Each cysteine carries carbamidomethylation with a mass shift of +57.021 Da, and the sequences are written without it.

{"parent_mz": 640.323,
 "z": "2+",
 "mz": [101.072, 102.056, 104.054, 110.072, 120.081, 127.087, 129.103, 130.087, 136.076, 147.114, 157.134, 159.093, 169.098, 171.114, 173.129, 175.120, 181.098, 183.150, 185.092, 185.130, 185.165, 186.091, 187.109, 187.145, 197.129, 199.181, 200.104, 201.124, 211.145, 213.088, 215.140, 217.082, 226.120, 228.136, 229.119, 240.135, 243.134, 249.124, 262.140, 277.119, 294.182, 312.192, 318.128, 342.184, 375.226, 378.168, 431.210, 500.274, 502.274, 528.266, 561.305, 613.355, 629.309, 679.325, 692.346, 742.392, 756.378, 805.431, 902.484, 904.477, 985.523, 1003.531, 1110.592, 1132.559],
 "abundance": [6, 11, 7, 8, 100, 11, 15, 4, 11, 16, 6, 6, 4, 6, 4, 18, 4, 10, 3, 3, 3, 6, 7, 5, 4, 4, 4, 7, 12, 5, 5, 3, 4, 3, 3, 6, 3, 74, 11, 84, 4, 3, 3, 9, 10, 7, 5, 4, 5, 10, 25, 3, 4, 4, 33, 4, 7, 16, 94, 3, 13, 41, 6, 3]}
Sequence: FETPLMWLDK, almost certain, 99%
PTMs: none
Bond coverage: 8 of 9
From protein: 7-cyano-7-deazaguanine synthase (queC, A0A157DFL5)
Neutral mass: 1278.631 Da
Ions assigned: {"imm F": 120.081, "y7": 902.484, "b2": 277.119, "a2": 249.124, "y8": 1003.531, "y5": 692.346, "y4": 561.305, "y1": 147.114, "y6": 805.431, "y1-H2O": 129.103, "y8-H2O": 985.523, "int. PL": 211.145, "imm E": 102.056, "y2": 262.140, "int. PLMW": 528.266, "y3": 375.226, "int. PL-CO": 183.150, "int. PLM": 342.184, "int. LD-CO": 201.124, "b3": 378.168, "int. PLMWLD": 756.378, "imm M": 104.054, "imm W": 159.093, "int. LMW": 431.210, "y8++": 502.274, "y1-NH3": 130.087, "int. TPL-H2O": 294.182, "int. TPL": 312.192, "int. MW": 318.128, "int. LD": 229.119}

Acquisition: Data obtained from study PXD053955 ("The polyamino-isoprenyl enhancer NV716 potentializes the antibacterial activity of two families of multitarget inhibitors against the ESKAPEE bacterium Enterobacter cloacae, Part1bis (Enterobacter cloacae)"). The sample material stems from Enterobacter cloacae. Recorded for this sample: strain: ATCC 23355; material: cell lysate; extract: streptavidin enrichment of click-labelled proteins. The digestion used trypsin. Instrument for these spectra: Q Exactive Plus. Processing: isotope clusters collapsed and converted to charge 1; other peaks left as measured.